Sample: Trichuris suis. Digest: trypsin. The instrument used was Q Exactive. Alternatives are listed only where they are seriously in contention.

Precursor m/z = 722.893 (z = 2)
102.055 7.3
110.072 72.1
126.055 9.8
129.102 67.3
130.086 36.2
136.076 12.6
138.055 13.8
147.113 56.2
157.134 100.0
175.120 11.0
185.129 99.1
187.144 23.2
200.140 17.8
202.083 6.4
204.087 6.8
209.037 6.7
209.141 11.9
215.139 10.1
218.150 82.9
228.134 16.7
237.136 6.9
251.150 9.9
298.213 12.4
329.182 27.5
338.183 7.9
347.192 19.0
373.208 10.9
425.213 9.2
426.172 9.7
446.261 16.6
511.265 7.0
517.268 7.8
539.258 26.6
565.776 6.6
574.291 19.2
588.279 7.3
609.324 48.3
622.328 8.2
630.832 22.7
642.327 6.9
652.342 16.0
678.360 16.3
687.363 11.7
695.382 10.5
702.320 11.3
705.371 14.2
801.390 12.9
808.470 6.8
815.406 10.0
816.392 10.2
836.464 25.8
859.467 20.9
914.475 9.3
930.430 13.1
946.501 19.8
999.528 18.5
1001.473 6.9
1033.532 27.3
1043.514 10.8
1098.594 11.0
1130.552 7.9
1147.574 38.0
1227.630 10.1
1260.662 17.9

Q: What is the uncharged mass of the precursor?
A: 1443.771 Da, which is the difference m/z − 1.00728 multiplied by 2.

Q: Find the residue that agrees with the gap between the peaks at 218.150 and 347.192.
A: The spacing of 129.042 matches glutamate (E), whose residue mass is 129.043.

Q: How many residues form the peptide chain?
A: A total of 13 residues.

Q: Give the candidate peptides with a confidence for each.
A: ALLNSSHIYVEAK
Probability correct: 0.99

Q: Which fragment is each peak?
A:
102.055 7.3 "immonium E"
110.072 72.1 "immonium H"
126.055 9.8 "?"
129.102 67.3 "y1-H2O+"
130.086 36.2 "y1-NH3+"
136.076 12.6 "immonium Y"
138.055 13.8 "?"
147.113 56.2 "y1+"
157.134 100.0 "a2+"
175.120 11.0 "?"
185.129 99.1 "b2+"
187.144 23.2 "?"
200.140 17.8 "y2-H2O+"
202.083 6.4 "internal NS"
204.087 6.8 "?"
209.037 6.7 "?"
209.141 11.9 "?"
215.139 10.1 "?"
218.150 82.9 "y2+"
228.134 16.7 "internal LN"
237.136 6.9 "?"
251.150 9.9 "internal HI"
298.213 12.4 "b3+"
329.182 27.5 "y3-H2O+"
338.183 7.9 "internal SHI"
347.192 19.0 "y3+"
373.208 10.9 "?"
425.213 9.2 "internal SSHI"
426.172 9.7 "internal NSSH"
446.261 16.6 "y4+"
511.265 7.0 "?"
517.268 7.8 "y9++"
539.258 26.6 "?"
565.776 6.6 "y10-NH3++"
574.291 19.2 "y10++"
588.279 7.3 "?"
609.324 48.3 "y5+"
622.328 8.2 "?"
630.832 22.7 "y11++"
642.327 6.9 "?"
652.342 16.0 "?"
678.360 16.3 "?"
687.363 11.7 "?"
695.382 10.5 "?"
702.320 11.3 "?"
705.371 14.2 "b7-H2O+"
801.390 12.9 "?"
808.470 6.8 "a8+"
815.406 10.0 "?"
816.392 10.2 "?"
836.464 25.8 "b8+"
859.467 20.9 "y7+"
914.475 9.3 "?"
930.430 13.1 "?"
946.501 19.8 "y8+"
999.528 18.5 "b9+"
1001.473 6.9 "?"
1033.532 27.3 "y9+"
1043.514 10.8 "?"
1098.594 11.0 "b10+"
1130.552 7.9 "y10-NH3+"
1147.574 38.0 "y10+"
1227.630 10.1 "b11+"
1260.662 17.9 "y11+"